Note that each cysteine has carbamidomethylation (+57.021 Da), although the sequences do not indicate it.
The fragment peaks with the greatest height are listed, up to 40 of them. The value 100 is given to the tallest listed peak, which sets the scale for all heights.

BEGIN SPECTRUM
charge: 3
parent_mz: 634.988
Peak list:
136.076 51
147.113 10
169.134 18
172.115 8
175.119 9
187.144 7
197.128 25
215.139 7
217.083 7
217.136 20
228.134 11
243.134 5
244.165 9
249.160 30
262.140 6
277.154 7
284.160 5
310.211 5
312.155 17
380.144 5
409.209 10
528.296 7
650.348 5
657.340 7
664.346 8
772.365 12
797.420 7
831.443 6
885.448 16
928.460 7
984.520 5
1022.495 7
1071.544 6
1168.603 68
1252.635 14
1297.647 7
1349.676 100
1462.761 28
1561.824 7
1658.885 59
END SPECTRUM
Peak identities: [(147.113, "y1 +K"), (528.296, "y4 +HML"), (657.340, "y5 +E"), (772.365, "y6 +D"), (885.448, "y7 +I"), (984.520, "y8 +V"), (1071.544, "y9 +S"), (1168.603, "y10 +P"), (1297.647, "y11 +E"), (277.154, "b2 +LY"), (249.160, "a2"), (284.160, "PSV internal"), (380.144, "YDT internal"), (136.076, "imm(Y)")]
Candidate peptides:
- LYDTIEPSVIDEHMLK (99%)
Chemical formula: C85H135N19O28S
Theoretical neutral mass: 1901.9445 Da
Explained intensity: 36%
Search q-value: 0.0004
Protein's organism: Nematostella vectensis
Measured neutral mass: 1901.942 Da

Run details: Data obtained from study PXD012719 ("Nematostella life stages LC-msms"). The sample material stems from Nematostella vectensis. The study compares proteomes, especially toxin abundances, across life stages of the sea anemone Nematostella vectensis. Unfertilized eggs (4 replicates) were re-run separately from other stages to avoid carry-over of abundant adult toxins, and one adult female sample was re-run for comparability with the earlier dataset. For digestion, trypsin was used. The experiment used Q Exactive as its mass spectrometer. Multiply charged fragments may be listed at their singly charged m/z, since the data were charge-deconvoluted.